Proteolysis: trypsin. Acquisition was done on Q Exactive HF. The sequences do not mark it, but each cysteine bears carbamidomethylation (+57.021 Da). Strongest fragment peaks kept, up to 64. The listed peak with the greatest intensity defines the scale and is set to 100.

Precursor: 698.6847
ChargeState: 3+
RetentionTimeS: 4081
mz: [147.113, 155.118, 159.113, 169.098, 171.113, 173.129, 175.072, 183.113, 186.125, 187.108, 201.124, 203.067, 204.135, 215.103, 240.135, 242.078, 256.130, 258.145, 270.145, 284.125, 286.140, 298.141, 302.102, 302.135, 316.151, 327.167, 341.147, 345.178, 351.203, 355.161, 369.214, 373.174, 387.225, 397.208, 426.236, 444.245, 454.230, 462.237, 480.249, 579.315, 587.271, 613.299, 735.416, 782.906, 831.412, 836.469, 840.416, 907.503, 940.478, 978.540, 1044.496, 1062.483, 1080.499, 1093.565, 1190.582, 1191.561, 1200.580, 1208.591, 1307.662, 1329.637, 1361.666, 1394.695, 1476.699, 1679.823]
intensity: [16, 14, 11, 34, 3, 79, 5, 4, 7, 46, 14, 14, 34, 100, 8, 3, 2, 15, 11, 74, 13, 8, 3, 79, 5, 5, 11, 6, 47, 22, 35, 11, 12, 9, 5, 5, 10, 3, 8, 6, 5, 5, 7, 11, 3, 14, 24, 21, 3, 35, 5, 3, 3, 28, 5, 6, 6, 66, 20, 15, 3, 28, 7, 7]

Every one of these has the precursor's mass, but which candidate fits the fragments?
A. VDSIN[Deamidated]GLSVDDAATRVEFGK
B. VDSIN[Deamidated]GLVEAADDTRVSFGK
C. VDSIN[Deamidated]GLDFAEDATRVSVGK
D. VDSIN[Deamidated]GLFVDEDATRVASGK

A, peptide VDSIN[Deamidated]GLSVDDAATRVEFGK. Matched ions (b and y): 20 for A, 11 for B, 10 for C and 10 for D.

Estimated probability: 99%
Peak assignments:
y1 +K: 147.113
y2 +G: 204.135
y3 +F: 351.203
y4 +E: 480.249
y5 +V: 579.315
y6 +R: 735.416
y7 +T: 836.469
y8 +A: 907.503
y9 +A: 978.540
y10 +D: 1093.565
y11 +D: 1208.591
y12 +V: 1307.662
y13 +S: 1394.695
y15++ +GL: 782.906
y16 +N[Deamidated]: 1679.823
y16++: 840.416
y18++ +SI: 940.478
b2 +VD: 215.103
b3 +S: 302.135
b6 +IN[Deamidated]G: 587.271
y2-H2O: 186.125
y4-H2O: 462.237
y11-H2O: 1190.582
y11-NH3: 1191.561
y16-H2O++: 831.412
b3-H2O: 284.125
b4-H2O: 397.208
a2: 187.108
internal GL: 171.113
internal SI-CO: 173.129
internal DS-CO: 175.072
internal SI-H2O: 183.113
internal SI: 201.124
internal DS: 203.067
internal GLS-H2O: 240.135
internal GLS: 258.145
internal IN[Deamidated]G: 286.140
internal DSI-H2O: 298.141
internal DSI: 316.151
internal SIN[Deamidated]G: 373.174